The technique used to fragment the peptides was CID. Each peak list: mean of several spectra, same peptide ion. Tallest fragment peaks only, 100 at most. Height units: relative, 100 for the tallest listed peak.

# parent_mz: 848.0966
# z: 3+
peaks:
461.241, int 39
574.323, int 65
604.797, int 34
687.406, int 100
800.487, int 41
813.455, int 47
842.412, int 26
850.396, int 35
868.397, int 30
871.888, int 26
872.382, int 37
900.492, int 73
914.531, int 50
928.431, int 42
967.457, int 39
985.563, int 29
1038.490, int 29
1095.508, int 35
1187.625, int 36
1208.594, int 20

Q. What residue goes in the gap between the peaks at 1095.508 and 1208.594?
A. The step is 113.086; leucine or isoleucine (L/I) has residue mass 113.084 and matches it.

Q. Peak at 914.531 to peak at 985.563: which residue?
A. Delta = 71.032; match: alanine (A) (residue mass 71.037).

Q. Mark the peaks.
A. 461.241 = y4, 574.323 = y5 +I, 687.406 = y6 +L, 800.487 = y7 +I, 914.531 = y8 +N, 985.563 = y9 +A, 1187.625 = y11 +SD, 868.397 = b8, 967.457 = b9 +V, 1038.490 = b10 +A, 1095.508 = b11 +G, 1208.594 = b12 +I, 604.797 = b12(2+), 871.888 = b17(2+), 928.431 = b18(2+) +I, 842.412 = parent-17(3+), 872.382 = b17(2+) M+1

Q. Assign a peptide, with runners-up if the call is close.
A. IDSHLAC(+57.02)AVAGIM(+15.99)SDANILINTAR [99%]

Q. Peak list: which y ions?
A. y4, y5, y6, y7, y8, y9 and y11.

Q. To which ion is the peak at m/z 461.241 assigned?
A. The ion at m/z 461.241 is y4, corresponding to the last 4 residues (NTAR), charge 1+.

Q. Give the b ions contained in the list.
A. b8, b9, b10, b11, b12, b17 and b18.

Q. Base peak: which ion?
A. The ion observed at m/z 687.406 is y6. It represents the last 6 residues (LINTAR), charge 1+.